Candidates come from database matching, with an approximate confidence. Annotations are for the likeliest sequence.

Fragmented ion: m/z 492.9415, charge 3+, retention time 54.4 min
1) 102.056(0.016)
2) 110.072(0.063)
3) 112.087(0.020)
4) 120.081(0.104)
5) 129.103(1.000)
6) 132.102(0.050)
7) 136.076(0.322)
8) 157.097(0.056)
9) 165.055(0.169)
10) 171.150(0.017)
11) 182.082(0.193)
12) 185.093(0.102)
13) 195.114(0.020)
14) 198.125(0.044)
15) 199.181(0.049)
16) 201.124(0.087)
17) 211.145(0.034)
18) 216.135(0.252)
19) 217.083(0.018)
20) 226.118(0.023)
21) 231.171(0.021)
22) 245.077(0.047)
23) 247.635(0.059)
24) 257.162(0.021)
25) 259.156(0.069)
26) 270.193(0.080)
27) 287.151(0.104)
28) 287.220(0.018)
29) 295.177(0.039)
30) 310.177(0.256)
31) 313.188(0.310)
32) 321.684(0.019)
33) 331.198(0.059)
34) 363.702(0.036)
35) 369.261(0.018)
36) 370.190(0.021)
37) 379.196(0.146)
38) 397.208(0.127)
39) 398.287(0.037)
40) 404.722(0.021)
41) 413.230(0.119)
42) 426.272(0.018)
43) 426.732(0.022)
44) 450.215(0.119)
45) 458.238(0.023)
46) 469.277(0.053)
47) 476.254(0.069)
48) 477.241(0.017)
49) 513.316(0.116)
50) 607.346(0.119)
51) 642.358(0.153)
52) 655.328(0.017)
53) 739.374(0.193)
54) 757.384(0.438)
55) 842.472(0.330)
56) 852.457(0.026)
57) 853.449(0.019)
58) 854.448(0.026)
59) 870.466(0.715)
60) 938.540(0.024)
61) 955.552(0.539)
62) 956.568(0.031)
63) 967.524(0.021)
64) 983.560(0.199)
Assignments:
182.08 → y_1 +Y
310.18 → y_2 +K
397.21 → y_3 +S
247.64 → y_4++ +P
607.35 → y_5 +L
270.19 → b_2 +RL
398.29 → b_3 +K
513.32 → b_4 +D
257.16 → b_4++
642.36 → b_5 +E
321.68 → b_5++
757.38 → b_6 +D
379.20 → b_6++
870.47 → b_7 +L
983.56 → b_8 +L
476.25 → y_4-H2O
477.24 → y_4-NH3
739.37 → b_6-H2O
370.19 → b_6-H2O++
852.46 → b_7-H2O
853.45 → b_7-NH3
426.73 → b_7-H2O++
842.47 → a_7
955.55 → a_8
157.10 → internal-PS-CO
185.09 → internal-PS
198.13 → internal-SK-H2O
211.15 → internal-LP
216.14 → internal-SK
217.08 → internal-DE-CO
245.08 → internal-DE
295.18 → internal-PSK-H2O
313.19 → internal-PSK
426.27 → internal-LPSK
102.06 → Imm-E
112.09 → Imm-R-NH3
136.08 → Imm-Y
Interpretation: RLKDEDLLPSKY, 99%
PTMs: none
Elemental formula: C66H109N17O21
Calculated monoisotopic mass: 1475.7984 Da
Precursor error: +2.9 ppm
Explained intensity: 69%
Bond coverage: 10 of 11
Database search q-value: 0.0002
Source protein: Leucine carboxyl methyltransferase 1 (LCMT1, Q9UIC8)
Location: 107-118

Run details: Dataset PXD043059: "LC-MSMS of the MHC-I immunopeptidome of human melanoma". Sampled organism(s): Homo sapiens. The sample: extract: MHC class I immunoprecipitated peptides. The peptides were analyzed without enzymatic digestion. Measured on orbitrap.